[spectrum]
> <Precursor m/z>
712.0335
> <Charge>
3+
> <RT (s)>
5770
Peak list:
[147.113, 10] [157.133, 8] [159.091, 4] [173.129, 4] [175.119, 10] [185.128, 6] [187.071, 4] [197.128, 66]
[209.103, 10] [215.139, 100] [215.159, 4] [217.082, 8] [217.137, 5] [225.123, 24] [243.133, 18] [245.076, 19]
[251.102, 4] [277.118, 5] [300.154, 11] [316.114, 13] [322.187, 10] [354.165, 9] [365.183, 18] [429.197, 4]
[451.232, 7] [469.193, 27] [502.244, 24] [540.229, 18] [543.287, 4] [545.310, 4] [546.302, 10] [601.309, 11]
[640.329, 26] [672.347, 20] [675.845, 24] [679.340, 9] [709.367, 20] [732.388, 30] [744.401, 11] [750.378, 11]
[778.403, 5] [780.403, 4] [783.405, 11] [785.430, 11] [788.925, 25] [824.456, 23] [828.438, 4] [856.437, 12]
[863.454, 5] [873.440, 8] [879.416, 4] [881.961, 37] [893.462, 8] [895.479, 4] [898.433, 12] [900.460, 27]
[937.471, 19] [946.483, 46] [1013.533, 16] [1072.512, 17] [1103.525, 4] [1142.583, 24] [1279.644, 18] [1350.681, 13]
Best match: EIEDALLAHEIDIAVHSMK (high)
PTMs: none | Formula: C93H152N24O31S | Mass error: +0.5 ppm | Intensity explained: 74% | Bond coverage: 16 of 18 | Taxon: Paracoccus denitrificans | Neutral mass: 2133.079 Da | Order not fixed by the main ion series: E1-I2, S17-M18
Peak annotations: 147.113 = y(1) | 157.133 = internal AL-28 | 185.128 = internal AL | 187.071 = internal DA | 209.103 = internal AH | 215.139 = a(2) | 217.082 = internal ED-28 | 225.123 = b(2)-18 | 243.133 = b(2) | 245.076 = internal ED | 300.154 = internal DAL | 316.114 = internal EDA | 322.187 = internal LAH | 354.165 = b(3)-18 | 365.183 = y(3) | 429.197 = internal IEDA | 451.232 = internal LAHE | 469.193 = b(4)-18 | 502.244 = y(4) | 540.229 = b(5)-18 | 601.309 = y(5) | 640.329 = y(11)^2+ | 672.347 = y(6) | 675.845 = y(12)^2+ | 732.388 = y(13)^2+ | 785.430 = y(7) | 788.925 = y(14)^2+ | 824.456 = y(15)^2+ | 873.440 = y(16)-17^2+ | 881.961 = y(16)^2+ | 900.460 = y(8) | 937.471 = y(17)-18^2+ | 946.483 = y(17)^2+ | 1013.533 = y(9) | 1103.525 = b(10)-18 | 1142.583 = y(10) | 1279.644 = y(11) | 1350.681 = y(12)

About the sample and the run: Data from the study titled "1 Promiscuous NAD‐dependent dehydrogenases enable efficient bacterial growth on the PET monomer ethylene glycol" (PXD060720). The sample was obtained from Paracoccus denitrificans SD1. Proteolytic enzyme: trypsin. Fragmentation by HCD; spectra measured on Orbitrap Exploris 480.